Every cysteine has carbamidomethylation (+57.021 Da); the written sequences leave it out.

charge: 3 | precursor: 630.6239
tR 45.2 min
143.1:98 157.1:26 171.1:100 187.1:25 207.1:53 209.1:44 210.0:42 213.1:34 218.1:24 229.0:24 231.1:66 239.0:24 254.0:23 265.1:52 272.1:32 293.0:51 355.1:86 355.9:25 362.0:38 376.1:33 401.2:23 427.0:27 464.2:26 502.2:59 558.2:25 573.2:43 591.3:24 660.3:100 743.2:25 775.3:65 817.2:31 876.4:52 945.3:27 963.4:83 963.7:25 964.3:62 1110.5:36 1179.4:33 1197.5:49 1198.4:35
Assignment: VATEYESFSTDSAFHAK
Match probability: 0.99
Calculated monoisotopic mass: 1888.8479 Da
Share of listed intensity explained: 61%
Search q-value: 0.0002
Residues the ladder does not order: V1-A2, Y5-E6, A16-K17
Matched peaks: y2 = 218.1, y3 = 355.1, y4 = 502.2, y5 = 573.2, y6 = 660.3, y7 = 775.3, y8 = 876.4, y8+++ = 293.0, y9 = 963.4, y10 = 1110.5, y11 = 1197.5, b2 = 171.1, b3 = 272.1, b4 = 401.2, b8++ = 464.2, b10++ = 558.2, y9-H2O = 945.3, b3-H2O = 254.0, a2 = 143.1, y3 isotope = 355.9, y11 isotope = 1198.4

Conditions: The digestion used trypsin. These are HCD spectra. Fragment masses are of low resolution, good to about 0.5 m/z.